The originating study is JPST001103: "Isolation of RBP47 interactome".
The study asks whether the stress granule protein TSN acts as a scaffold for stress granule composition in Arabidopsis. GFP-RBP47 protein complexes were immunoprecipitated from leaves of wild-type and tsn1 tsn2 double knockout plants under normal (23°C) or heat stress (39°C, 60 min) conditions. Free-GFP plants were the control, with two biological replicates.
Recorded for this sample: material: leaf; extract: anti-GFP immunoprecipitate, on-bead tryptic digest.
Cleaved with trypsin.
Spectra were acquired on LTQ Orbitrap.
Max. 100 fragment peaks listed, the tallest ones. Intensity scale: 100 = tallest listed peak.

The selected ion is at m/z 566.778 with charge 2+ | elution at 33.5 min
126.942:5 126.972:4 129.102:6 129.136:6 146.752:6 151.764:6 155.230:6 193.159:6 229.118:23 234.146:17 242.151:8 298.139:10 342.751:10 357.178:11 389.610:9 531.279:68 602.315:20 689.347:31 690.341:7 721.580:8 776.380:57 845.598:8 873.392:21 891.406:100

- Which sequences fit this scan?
  GAIDSSAPAESK - confident, 99%

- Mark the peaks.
  129.102 y1-H2O; 229.118 ID internal; 234.146 y2; 242.151 b3; 298.139 PAE internal; 357.178 b4; 531.279 y5; 602.315 y6; 689.347 y7; 776.380 y8; 873.392 y9-H2O; 891.406 y9

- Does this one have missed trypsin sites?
  Count: 0.

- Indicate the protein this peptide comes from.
  Uncharacterized protein (AXX17_At3g56830, A0A178VJL9), residues 191 to 202 (shared; other genes: 4).

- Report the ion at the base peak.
  mz=891.406; ion=y9; description=the last 9 residues (DSSAPAESK), charge 1+

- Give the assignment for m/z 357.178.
  m/z 357.178 is assigned as b4, that is, the first 4 residues (GAID), charge 1+.